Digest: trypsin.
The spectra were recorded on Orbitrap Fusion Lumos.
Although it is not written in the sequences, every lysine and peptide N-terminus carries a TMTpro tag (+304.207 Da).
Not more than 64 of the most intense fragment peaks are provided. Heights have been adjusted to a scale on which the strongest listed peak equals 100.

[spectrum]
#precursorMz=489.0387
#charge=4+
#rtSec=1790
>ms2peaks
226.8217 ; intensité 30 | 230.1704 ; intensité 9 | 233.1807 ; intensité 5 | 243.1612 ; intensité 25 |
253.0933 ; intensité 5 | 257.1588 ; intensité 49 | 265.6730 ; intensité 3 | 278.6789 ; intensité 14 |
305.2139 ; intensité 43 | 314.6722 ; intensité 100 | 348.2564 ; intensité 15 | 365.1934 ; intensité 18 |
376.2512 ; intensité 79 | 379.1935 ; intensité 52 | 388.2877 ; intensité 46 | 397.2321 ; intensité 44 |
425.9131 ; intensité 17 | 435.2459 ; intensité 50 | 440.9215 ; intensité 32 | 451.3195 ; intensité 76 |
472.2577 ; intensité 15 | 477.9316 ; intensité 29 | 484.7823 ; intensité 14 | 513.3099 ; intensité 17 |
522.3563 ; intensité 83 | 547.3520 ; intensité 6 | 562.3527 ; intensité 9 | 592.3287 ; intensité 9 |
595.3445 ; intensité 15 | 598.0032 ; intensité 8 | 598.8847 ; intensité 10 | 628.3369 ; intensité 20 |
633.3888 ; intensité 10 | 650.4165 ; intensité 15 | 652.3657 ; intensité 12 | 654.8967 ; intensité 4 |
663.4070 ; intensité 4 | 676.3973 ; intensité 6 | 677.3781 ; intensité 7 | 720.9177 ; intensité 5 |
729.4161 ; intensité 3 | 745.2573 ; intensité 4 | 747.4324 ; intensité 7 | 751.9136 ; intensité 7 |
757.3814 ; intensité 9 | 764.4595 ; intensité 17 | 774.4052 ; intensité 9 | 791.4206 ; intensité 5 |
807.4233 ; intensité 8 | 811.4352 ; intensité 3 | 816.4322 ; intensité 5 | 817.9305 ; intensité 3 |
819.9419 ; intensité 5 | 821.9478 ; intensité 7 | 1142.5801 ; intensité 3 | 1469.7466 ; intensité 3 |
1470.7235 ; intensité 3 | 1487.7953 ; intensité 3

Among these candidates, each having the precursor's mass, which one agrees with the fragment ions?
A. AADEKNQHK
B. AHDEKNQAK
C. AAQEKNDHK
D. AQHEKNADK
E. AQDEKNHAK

B: AHDEKNQAK.

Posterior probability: 99%
Labelled peaks: 253.0933 (internal-HD), 257.1588 (b2 2+), 305.2139 (tag ion), 314.6722 (b3 2+), 348.2564 (a1), 376.2512 (b1), 379.1935 (b4 2+), 397.2321 (b5 3+), 435.2459 (b6 3+), 451.3195 (y1), 477.9316 (b7 3+), 484.7823 (precursor-NH3 4+), 513.3099 (b2), 522.3563 (y2), 547.3520 (internal-KN), 562.3527 (internal-EK), 595.3445 (b5 2+), 598.8847 (y5 2+), 628.3369 (b3), 633.3888 (y3-NH3), 650.4165 (y3), 652.3657 (b6 2+), 654.8967 (y6-NH3 2+), 663.4070 (y6 2+), 676.3973 (internal-EKN), 677.3781 (internal-DEK), 720.9177 (y7 2+), 747.4324 (y4-NH3), 751.9136 (b8 2+), 757.3814 (b4), 764.4595 (y4), 791.4206 (internal-DEKN)